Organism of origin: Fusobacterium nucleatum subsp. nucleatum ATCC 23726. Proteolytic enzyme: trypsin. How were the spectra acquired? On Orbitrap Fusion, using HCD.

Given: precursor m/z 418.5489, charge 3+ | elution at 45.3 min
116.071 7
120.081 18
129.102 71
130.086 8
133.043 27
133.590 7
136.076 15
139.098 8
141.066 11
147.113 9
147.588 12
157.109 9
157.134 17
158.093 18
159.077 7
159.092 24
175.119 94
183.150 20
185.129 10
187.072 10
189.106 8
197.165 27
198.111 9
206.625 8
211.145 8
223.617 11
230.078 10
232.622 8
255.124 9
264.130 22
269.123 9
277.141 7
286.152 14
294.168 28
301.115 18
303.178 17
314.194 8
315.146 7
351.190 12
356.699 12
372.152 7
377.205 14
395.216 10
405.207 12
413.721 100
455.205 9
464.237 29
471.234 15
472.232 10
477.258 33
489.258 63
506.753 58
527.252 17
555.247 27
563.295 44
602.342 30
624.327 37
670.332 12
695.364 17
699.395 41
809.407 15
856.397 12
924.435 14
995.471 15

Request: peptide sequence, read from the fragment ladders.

For precursor m/z 418.5489 and charge 3+: neutral mass 1252.625 Da.

y ladder from the C-terminus, baseline water + proton = 19.018:
y1 175.119: +156.101 = R
y2 303.178: +128.059 = Q
y3 489.258: +186.080 = W
y4 602.342: +113.084 = L/I
y5 699.395: +97.053 = P
Going from the last y ion to the whole peptide (MH+): 554.24 = an open gap

b series, read from the N-terminus, beginning at a proton (1.007):
b2 294.168: +293.161 = tentatively H + R, order unknown
b3 395.216: +101.048 = T
b4 555.247: +160.031 = C(+57.02)

What the steps support is [gap 293.161]TC[+57.0215]PLWQR; they leave the rest open. I and L are not distinguished.

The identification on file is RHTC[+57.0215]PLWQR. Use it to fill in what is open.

293.161 = RH (calculated 293.160)
Calculated mass 1252.625 Da; observed 1252.625 Da.

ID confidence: very high, 99%
Identified fragments: 175.12 is y1, 303.18 is y2, 489.26 is y3, 602.34 is y4, 699.40 is y5, 294.17 is b2, 147.59 is b2(2+), 395.22 is b3, 198.11 is b3(2+), 555.25 is b4, 157.11 is y1-H2O, 158.09 is y1-NH3, 286.15 is y2-NH3, 472.23 is y3-NH3, 277.14 is b2-NH3, 377.21 is b3-H2O, 189.11 is b3-H2O(2+), 269.12 is b4-H2O(2+), 527.25 is a4, 133.04 is immonium C(cam), 159.09 is immonium W